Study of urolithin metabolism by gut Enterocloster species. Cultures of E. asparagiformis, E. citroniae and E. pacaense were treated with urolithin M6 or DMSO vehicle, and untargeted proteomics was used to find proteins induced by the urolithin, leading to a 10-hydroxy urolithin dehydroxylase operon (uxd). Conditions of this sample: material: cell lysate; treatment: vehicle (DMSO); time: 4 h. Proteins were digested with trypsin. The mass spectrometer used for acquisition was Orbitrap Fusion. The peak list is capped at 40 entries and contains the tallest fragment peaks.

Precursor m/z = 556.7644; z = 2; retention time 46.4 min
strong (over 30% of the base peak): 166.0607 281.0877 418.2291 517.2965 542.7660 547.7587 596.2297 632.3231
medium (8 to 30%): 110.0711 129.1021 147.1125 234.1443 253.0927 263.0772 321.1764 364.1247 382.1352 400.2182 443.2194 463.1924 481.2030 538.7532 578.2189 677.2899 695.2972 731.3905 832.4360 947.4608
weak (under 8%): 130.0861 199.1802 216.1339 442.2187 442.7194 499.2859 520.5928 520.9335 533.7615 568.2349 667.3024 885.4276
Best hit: [+27.9949]-HDTVDVPSSK
Match confidence: 90%
Could also be: n/a
Modified residues: formylation on the N-terminus
Calculated monoisotopic mass: 1111.5146 Da
Precursor error: -0.3 ppm
Intensity explained: 86%
Observed mass: 1111.514 Da
Residues the ladder does not order: none
Fragment assignments:
- 547.76: parent-18(2+)
- 418.23: y4
- 596.23: b5
- 281.09: b2
- 517.30: y5
- 166.06: b1
- 632.32: y6
- 832.44: y8
- 382.14: b3
- 364.12: b3-18
- 731.39: y7
- 110.07: immonium H
- 695.30: b6
- 234.14: y2
- 947.46: y9
- 129.10: y1-18
- 578.22: b5-18
- 463.19: b4-18
- 677.29: b6-18
- 147.11: y1
- 400.22: y4-18
- 253.09: a2
- 321.18: y3
- 481.20: b4
- 263.08: b2-18
- 667.30: a6
- 130.09: y1-17
- 499.29: y5-18
- 216.13: y2-18
- 568.23: a5